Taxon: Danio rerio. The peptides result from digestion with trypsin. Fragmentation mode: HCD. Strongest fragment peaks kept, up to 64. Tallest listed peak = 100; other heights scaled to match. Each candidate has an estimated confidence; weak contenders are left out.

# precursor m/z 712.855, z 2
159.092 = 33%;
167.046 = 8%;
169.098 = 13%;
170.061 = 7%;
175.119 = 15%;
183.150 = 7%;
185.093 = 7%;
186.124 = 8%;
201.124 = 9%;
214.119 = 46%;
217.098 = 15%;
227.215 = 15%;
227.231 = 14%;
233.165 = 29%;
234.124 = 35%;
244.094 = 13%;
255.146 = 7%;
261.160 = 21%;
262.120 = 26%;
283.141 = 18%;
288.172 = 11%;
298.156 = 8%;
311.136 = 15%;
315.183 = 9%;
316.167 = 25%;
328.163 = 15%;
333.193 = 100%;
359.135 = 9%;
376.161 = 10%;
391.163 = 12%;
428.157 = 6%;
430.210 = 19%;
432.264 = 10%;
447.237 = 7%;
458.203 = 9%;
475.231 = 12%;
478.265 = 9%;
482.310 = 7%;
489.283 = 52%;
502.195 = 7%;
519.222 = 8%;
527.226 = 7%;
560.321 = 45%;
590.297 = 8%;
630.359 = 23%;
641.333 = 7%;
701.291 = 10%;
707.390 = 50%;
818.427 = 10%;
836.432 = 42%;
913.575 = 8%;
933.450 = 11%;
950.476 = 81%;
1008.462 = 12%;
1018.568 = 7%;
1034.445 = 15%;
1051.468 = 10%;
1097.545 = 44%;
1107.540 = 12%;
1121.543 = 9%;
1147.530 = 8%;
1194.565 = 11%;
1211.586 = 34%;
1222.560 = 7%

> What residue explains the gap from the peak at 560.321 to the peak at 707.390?
Gap of 147.069 observed, consistent with residue mass 147.068 for phenylalanine (F).

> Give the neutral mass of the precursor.
Take the m/z, subtract 1.00728, multiply what remains by 2, and you get 1423.695 Da.

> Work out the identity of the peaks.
[(333.19, "y2"), (432.26, "y3"), (489.28, "y4"), (560.32, "y5"), (707.39, "y6"), (836.43, "y7"), (950.48, "y8"), (1097.55, "y9"), (1211.59, "y10"), (214.12, "b3"), (328.16, "b4"), (475.23, "b5"), (315.18, "y2-18"), (316.17, "y2-17"), (818.43, "y7-18"), (933.45, "y8-17"), (1194.57, "y10-17"), (311.14, "b4-17"), (458.20, "b5-17"), (701.29, "b7-17"), (186.12, "a3"), (447.24, "a5"), (234.12, "int(NF-28)"), (244.09, "int(NE)"), (262.12, "int(NF)"), (376.16, "int(NFN)"), (391.16, "int(FNE)"), (159.09, "Imm-W")]

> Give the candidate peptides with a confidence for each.
GGVNFNEFAGVWK - 0.99